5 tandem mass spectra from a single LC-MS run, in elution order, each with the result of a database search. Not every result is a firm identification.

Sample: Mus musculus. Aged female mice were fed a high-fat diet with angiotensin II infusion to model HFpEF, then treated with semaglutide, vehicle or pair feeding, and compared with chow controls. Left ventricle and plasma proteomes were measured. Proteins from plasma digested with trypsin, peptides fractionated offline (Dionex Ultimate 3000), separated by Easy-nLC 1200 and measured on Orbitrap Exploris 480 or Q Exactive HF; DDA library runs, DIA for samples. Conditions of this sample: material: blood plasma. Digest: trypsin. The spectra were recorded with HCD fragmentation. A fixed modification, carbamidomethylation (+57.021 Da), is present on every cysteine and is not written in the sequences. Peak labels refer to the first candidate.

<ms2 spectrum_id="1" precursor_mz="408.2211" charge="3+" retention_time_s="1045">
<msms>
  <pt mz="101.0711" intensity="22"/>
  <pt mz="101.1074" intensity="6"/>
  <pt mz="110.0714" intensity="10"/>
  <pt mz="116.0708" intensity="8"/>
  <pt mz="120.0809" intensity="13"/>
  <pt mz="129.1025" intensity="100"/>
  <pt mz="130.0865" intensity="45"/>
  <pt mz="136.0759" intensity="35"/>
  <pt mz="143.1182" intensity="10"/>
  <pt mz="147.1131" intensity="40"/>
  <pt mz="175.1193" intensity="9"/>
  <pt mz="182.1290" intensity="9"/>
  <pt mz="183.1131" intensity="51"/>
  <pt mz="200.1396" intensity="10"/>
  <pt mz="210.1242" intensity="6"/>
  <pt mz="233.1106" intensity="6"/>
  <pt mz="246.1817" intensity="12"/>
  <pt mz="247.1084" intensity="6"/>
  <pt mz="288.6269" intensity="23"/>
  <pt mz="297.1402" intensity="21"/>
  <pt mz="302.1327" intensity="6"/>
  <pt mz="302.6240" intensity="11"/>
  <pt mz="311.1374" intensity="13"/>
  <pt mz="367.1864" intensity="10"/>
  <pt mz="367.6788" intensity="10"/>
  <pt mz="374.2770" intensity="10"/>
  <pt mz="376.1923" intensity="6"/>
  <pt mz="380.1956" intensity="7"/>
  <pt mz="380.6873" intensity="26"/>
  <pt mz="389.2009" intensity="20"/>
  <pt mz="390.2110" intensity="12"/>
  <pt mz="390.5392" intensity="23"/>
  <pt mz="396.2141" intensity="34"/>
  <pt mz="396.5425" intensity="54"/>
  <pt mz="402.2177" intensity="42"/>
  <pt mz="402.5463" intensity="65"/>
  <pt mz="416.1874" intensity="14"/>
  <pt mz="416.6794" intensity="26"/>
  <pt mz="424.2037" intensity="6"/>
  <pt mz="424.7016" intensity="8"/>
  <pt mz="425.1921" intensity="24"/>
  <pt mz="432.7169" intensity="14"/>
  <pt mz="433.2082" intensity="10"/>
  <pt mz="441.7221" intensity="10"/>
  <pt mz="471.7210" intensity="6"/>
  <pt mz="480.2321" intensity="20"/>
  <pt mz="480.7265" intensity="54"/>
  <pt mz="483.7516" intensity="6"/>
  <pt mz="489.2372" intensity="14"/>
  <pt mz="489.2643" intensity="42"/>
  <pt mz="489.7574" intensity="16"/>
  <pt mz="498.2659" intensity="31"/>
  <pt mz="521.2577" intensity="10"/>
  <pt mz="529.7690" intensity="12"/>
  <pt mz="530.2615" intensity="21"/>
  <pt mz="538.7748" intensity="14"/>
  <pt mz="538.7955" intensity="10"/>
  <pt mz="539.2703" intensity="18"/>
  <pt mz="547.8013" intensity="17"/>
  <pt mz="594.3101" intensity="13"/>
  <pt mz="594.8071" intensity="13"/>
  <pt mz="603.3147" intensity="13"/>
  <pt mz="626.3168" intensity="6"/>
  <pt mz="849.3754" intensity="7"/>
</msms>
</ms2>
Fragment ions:
y1-H2O	129.1025
p-NH3^3+	402.5463
b8-NH3^2+	480.7265
y1-NH3	130.0865
y8-H2O^2+	489.2643
p-H2O^3+	402.2177
y1	147.1131
y8^2+	498.2659
a1	101.0711
b9-NH3^2+	530.2615
b8-H2O^2+	480.2321
y9^2+	547.8013
b8^2+	489.2372
y7-H2O^2+	432.7169
b9^2+	538.7748
y2	246.1817
b9-H2O^2+	529.7690
y7-NH3^2+	433.2082
a2	200.1396
y7^2+	441.7221
y9-H2O^2+	538.7955
y3	374.2770
b7	849.3754
imm. K	101.1074
b2-H2O	210.1242
ID: QVLNQIDKVK and a calcium ion in place of two protons (+37.947 Da), position not fixed by the fragments
Chance of being right: 0.90
Measured neutral mass: 1221.641 Da

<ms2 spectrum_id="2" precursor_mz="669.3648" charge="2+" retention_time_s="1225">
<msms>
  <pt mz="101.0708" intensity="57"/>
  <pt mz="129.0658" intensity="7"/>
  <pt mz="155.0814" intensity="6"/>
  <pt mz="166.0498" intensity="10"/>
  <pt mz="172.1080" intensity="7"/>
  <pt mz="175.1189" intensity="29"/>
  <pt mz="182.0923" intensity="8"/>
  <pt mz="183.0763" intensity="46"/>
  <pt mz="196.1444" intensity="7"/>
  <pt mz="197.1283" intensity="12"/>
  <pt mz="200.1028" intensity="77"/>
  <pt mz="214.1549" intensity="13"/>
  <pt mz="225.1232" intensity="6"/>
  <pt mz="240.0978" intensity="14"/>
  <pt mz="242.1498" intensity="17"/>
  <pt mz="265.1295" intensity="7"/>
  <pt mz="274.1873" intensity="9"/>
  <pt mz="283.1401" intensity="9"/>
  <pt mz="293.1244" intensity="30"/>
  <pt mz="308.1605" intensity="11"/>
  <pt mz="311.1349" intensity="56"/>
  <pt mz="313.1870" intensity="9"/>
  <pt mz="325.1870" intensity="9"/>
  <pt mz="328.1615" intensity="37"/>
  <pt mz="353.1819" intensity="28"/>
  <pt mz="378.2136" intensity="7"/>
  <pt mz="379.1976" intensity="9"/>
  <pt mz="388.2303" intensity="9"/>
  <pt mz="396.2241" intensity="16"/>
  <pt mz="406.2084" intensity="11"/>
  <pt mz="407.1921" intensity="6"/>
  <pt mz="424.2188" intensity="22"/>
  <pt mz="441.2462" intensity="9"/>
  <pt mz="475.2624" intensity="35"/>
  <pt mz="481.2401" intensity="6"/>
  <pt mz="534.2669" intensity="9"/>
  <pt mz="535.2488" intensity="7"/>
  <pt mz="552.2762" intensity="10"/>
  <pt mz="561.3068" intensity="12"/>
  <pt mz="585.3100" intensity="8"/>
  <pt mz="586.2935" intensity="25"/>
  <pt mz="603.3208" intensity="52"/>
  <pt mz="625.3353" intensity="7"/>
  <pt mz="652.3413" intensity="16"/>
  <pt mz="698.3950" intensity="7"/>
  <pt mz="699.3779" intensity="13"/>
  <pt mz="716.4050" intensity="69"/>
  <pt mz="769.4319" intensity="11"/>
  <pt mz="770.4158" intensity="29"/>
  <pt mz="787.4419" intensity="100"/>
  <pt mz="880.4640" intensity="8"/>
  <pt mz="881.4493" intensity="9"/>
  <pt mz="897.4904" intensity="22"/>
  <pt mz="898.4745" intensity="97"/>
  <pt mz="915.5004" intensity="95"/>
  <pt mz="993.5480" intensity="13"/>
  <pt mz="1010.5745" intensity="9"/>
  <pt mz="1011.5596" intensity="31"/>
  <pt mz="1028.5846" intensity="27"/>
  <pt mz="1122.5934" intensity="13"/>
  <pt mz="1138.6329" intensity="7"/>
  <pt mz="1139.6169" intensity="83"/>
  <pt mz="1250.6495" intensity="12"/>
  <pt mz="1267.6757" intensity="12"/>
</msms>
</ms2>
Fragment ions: nothing assigned
ID: no confident match
Measured neutral mass: 1336.715 Da

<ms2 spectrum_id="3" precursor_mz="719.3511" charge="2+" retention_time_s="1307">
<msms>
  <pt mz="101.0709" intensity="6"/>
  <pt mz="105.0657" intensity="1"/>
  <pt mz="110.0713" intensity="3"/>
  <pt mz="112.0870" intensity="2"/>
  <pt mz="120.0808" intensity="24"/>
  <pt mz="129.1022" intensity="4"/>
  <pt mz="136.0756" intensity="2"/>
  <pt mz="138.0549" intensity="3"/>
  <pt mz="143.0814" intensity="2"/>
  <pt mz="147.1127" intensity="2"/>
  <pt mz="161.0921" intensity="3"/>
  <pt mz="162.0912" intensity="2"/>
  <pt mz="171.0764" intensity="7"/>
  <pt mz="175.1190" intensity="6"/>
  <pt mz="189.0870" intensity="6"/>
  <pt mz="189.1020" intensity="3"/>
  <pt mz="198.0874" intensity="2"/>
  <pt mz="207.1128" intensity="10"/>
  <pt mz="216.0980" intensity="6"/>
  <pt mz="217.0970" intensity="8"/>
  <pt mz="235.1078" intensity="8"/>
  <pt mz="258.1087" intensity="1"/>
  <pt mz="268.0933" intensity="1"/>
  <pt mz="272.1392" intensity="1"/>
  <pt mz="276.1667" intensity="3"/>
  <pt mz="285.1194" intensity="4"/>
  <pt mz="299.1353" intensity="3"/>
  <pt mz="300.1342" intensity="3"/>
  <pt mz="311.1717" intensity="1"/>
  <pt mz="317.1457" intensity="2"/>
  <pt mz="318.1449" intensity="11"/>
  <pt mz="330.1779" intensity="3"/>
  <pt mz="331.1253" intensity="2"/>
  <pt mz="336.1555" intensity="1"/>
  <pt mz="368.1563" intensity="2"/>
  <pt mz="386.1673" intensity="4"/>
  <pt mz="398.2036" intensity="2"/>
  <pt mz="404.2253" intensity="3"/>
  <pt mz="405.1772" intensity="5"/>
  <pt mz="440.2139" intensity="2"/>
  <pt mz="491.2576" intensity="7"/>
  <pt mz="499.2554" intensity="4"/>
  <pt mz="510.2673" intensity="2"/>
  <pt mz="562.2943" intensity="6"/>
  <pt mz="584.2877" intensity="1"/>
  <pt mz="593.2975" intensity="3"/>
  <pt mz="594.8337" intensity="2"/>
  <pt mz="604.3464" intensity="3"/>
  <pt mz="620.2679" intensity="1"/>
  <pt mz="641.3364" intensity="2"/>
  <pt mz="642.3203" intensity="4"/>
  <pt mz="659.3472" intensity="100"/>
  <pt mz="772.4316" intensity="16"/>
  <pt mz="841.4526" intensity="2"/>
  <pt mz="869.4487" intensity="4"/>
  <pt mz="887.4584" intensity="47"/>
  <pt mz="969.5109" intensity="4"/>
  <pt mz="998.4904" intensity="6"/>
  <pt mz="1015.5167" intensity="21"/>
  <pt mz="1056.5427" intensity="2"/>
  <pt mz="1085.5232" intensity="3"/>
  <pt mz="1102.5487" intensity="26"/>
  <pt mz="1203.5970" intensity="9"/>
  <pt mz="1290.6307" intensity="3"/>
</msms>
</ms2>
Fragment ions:
y6	659.3472
y8	887.4584
y10	1102.5487
imm. F	120.0808
y9	1015.5167
y7	772.4316
b3-H2O	318.1449
a2	207.1128
y11	1203.5970
b2	235.1078
b2-H2O	217.0970
internal ST-H2O	171.0764
y4	491.2576
imm. Q	101.0709
internal SQ	216.0980
y1	175.1190
y5	562.2943
internal ST	189.0870
y9-NH3	998.4904
b4-H2O	405.1772
y6-NH3	642.3203
y8-H2O	869.4487
y9-H2O^2+	499.2554
y12	1290.6307
y6^2+	330.1779
internal ST-CO	161.0921
y11-H2O^2+	593.2975
y2	276.1667
y10-NH3	1085.5232
internal TSQ-H2O	299.1353
y3	404.2253
internal SQ-H2O	198.0874
internal TSQ	317.1457
y6-H2O	641.3364
internal SQS[Formyl]	331.1253
imm. R-NH3	112.0870
b3	336.1555
ID: FSTSQS[Formyl]LPASQTR
Chance of being right: 0.90
PTMs: formylation on S6 | Molecular formula: C60H96N18O23 | Error: -1.3 ppm | Measured neutral mass: 1436.688 Da | Residues the ladder does not order: none

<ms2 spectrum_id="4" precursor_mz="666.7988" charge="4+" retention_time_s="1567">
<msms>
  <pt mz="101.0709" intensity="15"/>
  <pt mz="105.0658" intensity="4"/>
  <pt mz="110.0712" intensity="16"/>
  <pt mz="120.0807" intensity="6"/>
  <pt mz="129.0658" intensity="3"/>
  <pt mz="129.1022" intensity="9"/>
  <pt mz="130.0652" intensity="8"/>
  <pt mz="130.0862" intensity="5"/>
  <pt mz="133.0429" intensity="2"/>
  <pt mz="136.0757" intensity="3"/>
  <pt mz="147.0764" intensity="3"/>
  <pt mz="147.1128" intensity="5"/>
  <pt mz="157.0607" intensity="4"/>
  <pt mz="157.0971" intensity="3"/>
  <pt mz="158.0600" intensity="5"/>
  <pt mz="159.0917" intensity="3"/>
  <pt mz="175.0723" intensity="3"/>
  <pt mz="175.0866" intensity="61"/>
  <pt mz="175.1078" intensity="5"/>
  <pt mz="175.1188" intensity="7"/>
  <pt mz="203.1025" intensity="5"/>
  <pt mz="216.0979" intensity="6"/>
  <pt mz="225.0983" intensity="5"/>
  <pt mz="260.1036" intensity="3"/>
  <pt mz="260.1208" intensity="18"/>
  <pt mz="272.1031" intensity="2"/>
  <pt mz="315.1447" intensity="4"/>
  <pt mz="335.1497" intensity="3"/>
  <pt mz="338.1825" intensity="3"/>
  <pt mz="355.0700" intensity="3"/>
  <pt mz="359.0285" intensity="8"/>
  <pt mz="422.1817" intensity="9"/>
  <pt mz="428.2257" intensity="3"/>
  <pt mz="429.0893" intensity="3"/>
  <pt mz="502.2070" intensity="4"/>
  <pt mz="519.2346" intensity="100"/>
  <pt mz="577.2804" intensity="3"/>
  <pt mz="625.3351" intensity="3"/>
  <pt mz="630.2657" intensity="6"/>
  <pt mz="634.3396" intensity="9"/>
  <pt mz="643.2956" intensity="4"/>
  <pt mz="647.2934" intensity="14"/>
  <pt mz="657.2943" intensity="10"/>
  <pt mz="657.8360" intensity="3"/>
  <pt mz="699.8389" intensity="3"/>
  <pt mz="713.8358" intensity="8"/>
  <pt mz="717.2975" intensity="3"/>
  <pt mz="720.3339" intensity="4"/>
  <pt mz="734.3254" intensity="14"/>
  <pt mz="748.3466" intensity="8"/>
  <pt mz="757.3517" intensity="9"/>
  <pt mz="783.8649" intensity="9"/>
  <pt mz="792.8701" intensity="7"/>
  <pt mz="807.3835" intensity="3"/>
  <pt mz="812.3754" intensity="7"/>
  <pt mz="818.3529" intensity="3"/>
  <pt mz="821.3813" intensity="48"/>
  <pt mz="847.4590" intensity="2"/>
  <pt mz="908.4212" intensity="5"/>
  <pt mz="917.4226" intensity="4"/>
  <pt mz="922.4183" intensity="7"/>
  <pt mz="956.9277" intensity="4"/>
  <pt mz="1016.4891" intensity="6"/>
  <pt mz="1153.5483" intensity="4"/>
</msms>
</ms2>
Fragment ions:
y4	519.2346
b16^2+	821.3813
b3	260.1208
imm. H	110.0712
imm. Q	101.0709
y5	647.2934
y6	734.3254
b12^2+	657.2943
y3	422.1817
b14^2+	757.3517
b15-H2O^2+	783.8649
b21^3+	748.3466
b13^2+	713.8358
b16-H2O^2+	812.3754
y1	175.1188
b17^2+	922.4183
b15^2+	792.8701
b10	1016.4891
y5-NH3	630.2657
internal SQ	216.0979
b2	203.1025
a2	175.1078
b9	917.4226
y4-NH3	502.2070
y5-H2O^2+	315.1447
b11	1153.5483
b18-H2O^2+	956.9277
internal SS-H2O	157.0607
internal SS	175.0723
y6-NH3	717.2975
internal AG	129.0658
b8	818.3529
imm. W	159.0917
internal GW[Oxidation]	260.1036
b11^2+	577.2804
internal SS-CO	147.0764
y2	335.1497
imm. C(cam)	133.0429
ID: TTGGKDEEVVHCLSAGW[Oxidation]SSQPSCR
Chance of being right: 0.75
Alternative assignments: other, 0.25
Measured neutral mass: 2663.166 Da

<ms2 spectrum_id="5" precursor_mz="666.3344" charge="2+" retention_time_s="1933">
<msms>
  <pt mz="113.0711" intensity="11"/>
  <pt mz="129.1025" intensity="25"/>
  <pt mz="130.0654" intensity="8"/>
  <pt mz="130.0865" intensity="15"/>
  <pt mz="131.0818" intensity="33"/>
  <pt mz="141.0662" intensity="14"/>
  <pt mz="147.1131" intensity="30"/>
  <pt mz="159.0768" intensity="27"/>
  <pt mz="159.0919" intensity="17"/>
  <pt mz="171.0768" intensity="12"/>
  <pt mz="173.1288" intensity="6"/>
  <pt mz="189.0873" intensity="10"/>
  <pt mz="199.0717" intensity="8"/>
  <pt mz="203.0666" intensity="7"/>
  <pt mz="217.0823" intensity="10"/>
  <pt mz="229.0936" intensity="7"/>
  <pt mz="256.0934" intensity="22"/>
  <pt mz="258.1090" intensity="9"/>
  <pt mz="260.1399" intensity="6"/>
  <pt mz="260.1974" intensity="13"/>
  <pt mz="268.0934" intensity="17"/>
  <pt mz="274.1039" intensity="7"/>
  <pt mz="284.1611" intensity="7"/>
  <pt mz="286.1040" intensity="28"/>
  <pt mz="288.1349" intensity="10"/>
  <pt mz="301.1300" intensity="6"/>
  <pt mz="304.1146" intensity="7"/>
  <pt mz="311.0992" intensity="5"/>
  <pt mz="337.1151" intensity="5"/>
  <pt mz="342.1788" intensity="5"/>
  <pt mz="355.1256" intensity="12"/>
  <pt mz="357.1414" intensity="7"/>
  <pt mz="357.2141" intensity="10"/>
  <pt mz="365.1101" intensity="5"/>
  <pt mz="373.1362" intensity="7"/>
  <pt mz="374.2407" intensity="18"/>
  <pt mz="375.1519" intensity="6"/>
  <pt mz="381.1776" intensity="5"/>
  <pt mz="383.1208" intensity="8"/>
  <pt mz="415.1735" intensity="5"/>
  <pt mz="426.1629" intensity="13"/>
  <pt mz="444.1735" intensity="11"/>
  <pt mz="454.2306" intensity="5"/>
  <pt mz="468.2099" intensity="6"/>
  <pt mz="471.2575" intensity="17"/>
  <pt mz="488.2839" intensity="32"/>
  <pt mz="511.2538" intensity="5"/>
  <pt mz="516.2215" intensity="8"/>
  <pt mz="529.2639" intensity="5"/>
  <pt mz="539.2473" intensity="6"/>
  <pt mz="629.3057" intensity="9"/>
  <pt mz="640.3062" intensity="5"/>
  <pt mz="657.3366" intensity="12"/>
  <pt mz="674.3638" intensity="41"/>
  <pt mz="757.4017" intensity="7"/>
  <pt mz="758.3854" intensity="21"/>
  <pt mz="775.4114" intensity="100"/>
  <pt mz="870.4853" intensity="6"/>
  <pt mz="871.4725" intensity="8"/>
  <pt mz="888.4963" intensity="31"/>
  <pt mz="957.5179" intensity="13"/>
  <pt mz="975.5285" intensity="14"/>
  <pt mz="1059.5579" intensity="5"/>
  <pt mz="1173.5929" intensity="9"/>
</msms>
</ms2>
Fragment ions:
y6	775.4114
y5	674.3638
a2	131.0818
y4	488.2839
y7	888.4963
y1	147.1131
internal DTS[Dehydrated]	286.1040
b2	159.0768
y1-H2O	129.1025
b3-H2O	256.0934
y6-NH3	758.3854
y3	374.2407
internal DTS[Dehydrated]-H2O	268.0934
y4-NH3	471.2575
imm. W	159.0919
y1-NH3	130.0865
b2-H2O	141.0662
y2	260.1974
b5-H2O	426.1629
y8	957.5179
internal TS[Dehydrated]	171.0768
b5	444.1735
internal DT	217.0823
internal TW	288.1349
y3-NH3	357.2141
internal DT-CO	189.0873
y10	1173.5929
y7-NH3	871.4725
internal TWNN	516.2215
internal DT-H2O	199.0717
internal NN	229.0936
y6-H2O	757.4017
b4-H2O	357.1414
b3	274.1039
internal SDT	304.1146
internal SDTS[Dehydrated]	373.1362
internal TS[Dehydrated]I	284.1611
internal SD	203.0666
internal WN	301.1300
b4	375.1519
b6-H2O	539.2473
y7-H2O	870.4853
internal TW-CO	260.1399
internal WNN	415.1735
internal NNL	342.1788
ID: ASDTS[Dehydrated]ITWNNLK
Chance of being right: 0.80
Alternative assignments: ASDT[Dehydrated]SITWNNLK, 0.10; other, 0.10
The site of the modification is ambiguous.
Measured neutral mass: 1330.654 Da